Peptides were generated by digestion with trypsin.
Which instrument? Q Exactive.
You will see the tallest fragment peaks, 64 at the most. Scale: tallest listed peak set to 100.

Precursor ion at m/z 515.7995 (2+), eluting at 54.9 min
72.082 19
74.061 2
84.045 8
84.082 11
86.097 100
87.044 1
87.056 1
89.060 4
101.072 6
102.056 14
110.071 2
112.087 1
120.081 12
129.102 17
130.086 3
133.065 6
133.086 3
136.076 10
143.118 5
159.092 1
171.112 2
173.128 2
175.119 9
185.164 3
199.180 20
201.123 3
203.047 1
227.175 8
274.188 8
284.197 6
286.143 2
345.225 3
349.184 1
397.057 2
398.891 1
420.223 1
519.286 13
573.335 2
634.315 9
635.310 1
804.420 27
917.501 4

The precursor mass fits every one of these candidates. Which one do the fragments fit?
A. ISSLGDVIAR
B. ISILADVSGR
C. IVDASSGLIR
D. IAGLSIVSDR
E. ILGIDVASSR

E, peptide ILGIDVASSR. Ion matches (b and y): 4 for A, 3 for B, 2 for C, 2 for D and 9 for E.

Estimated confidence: confident, 99%
Assigned peaks:
| m/z | ion |
|---|---|
| 72.082 | immonium V |
| 86.097 | immonium L/I |
| 112.087 | immonium R-NH3 |
| 143.118 | internal-LG-CO |
| 171.112 | internal-LG |
| 175.119 | y1 |
| 199.180 | a2 |
| 227.175 | b2 |
| 284.197 | b3 |
| 349.184 | y3 |
| 420.223 | y4 |
| 519.286 | y5 |
| 634.315 | y6 |
| 804.420 | y8 |
| 917.501 | y9 |